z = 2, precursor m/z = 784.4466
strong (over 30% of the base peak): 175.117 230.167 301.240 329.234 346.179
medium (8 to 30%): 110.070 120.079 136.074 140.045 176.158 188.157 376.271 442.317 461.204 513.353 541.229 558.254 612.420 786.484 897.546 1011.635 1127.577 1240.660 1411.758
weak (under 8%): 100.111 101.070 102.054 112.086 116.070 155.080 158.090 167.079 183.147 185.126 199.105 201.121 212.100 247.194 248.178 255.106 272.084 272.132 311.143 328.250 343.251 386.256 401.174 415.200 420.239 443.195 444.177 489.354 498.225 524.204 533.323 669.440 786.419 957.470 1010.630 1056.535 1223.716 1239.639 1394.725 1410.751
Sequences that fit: {"(tmt)-VLAVGDLLPN(deam)GNR": "very strong"}
Mods: a TMT 6/10/11-plex tag on the N-terminus and deamidation on N10; Molecular formula: C66[13C]4H119N18[15N]O21; Intensity explained: 60%; Bond coverage: 10 of 12; Taxon: Nematostella vectensis
Identified fragments: 175.117 [y(1) +R]; 346.179 [y(3) +GN]; 461.204 [y(4) +N(deam)]; 558.254 [y(5) +P]; 329.234 [b(1) +(tmt)-V]; 442.317 [b(2) +L]; 513.353 [b(3) +A]; 612.420 [b(4) +V]; 669.440 [b(5) +G]; 897.546 [b(7) +DL]; 1010.630 [b(8) +L]; 158.090 [y(1)-NH3]; 272.132 [y(2)-NH3]; 443.195 [y(4)-H2O]; 444.177 [y(4)-NH3]; 541.229 [y(5)-NH3]; 301.240 [a(1)]; 185.126 [int LA]; 112.086 [imm R-NH3]; 230.167 [cleaved tag]

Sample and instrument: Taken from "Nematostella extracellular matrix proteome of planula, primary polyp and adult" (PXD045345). Origin (species): Nematostella vectensis. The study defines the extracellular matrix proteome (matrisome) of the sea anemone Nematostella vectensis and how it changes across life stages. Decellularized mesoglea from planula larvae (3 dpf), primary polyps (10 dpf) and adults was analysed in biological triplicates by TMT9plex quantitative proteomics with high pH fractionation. The sample: material: decellularized mesoglea (extracellular matrix). Protease used: trypsin. MS instrument: Q Exactive.